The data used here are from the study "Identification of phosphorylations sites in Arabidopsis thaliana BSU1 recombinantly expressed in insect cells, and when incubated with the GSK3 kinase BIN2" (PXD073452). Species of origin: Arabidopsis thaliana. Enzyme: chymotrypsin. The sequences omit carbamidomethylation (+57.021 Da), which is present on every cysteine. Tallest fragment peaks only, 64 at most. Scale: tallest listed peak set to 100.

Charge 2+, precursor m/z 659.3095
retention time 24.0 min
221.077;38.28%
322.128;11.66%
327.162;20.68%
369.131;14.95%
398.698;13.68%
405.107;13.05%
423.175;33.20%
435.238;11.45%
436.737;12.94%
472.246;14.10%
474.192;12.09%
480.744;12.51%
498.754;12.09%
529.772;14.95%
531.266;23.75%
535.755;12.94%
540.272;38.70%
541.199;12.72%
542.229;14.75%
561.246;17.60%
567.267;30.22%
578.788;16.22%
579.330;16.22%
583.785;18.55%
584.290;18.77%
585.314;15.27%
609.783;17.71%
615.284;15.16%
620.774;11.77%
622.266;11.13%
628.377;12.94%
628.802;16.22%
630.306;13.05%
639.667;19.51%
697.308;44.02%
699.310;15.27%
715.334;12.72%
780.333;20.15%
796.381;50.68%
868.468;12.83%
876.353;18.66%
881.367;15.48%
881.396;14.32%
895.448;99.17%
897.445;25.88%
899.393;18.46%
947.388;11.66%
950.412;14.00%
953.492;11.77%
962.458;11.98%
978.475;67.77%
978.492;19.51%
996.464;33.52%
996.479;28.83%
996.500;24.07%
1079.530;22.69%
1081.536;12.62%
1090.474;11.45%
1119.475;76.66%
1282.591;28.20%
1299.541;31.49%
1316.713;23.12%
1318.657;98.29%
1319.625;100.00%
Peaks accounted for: 221.077 [y2]; 322.128 [y3]; 398.698 [b8++]; 423.175 [y4]; 474.192 [y9++]; 498.754 [b10++]; 540.272 [b11-H2O++]; 561.246 [y6-H2O]; 579.330 [b6]; 583.785 [b12-H2O++]; 584.290 [b12-H2O++ isotope]; 609.783 [y12++]; 796.381 [b8]; 876.353 [y8]; 895.448 [b9]; 947.388 [y9]; 978.475 [b10-H2O]; 996.500 [b10]; 1079.530 [b11-H2O]; 1119.475 [y11]
Possible identities:
- VVTAAHCGVTTSD - 99%
PTMs: only the fixed ones
Monoisotopic mass: 1316.6031 Da
Mass error: +1.0 ppm
Share of listed intensity explained: 40%
Backbone bonds with an ion: 9 of 12
Measured neutral mass: 1316.604 Da
Order not shown by the fragments: T3-A4, C7-G8, S12-D13